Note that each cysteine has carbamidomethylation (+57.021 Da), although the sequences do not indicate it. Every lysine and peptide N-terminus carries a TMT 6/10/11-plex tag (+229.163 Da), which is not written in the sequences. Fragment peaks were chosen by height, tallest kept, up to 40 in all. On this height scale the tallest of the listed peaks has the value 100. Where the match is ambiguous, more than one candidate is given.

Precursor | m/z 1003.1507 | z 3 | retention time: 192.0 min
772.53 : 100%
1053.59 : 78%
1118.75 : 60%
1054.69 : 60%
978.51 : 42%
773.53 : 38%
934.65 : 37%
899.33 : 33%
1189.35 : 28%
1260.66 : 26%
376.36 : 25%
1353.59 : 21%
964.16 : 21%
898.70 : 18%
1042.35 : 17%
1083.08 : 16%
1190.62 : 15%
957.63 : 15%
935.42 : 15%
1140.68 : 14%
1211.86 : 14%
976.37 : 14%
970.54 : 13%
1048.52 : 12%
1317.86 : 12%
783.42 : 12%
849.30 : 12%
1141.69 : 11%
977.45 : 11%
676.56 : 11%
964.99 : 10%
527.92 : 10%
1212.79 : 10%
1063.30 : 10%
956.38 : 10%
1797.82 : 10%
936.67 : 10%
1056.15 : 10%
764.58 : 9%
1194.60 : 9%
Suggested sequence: AGS(ph)EECVFYTDEVASPLAPDLAK (good)
Chemical formula: C124[13C]8H206N27[15N]2O46PS
Cleavages seen: 11 of 22
Species: Mus musculus
Order not shown by the fragments: A1-E5, C6-V7, Y9-E12, P19-A22
Assigned peaks:
- 376.36: y1
- 772.53: y5
- 773.53: y5 isotope
- 783.42: b5
- 849.30: b12++
- 899.33: b13++
- 934.65: b14++
- 956.38: y7
- 970.54: precursor-H3PO4+++
- 1042.35: b7
- 1053.59: y8
- 1054.69: y8 isotope
- 1083.08: b17++
- 1118.75: b18++
- 1140.68: y9
- 1141.69: y9 isotope
- 1189.35: b8
- 1194.60: y10-NH3
- 1211.86: y10
- 1212.79: y10 isotope

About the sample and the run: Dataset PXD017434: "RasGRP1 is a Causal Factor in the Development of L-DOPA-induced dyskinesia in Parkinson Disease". The sample was taken from Mus musculus. Sample conditions: material: striatum; treatment: L-DOPA; extract: phosphopeptide enrichment (Fe-NTA). Proteolytic enzyme: trypsin. Fragmentation was carried out by CID, with Orbitrap Fusion as the instrument. Fragment masses are of low resolution, good to about 0.5 m/z.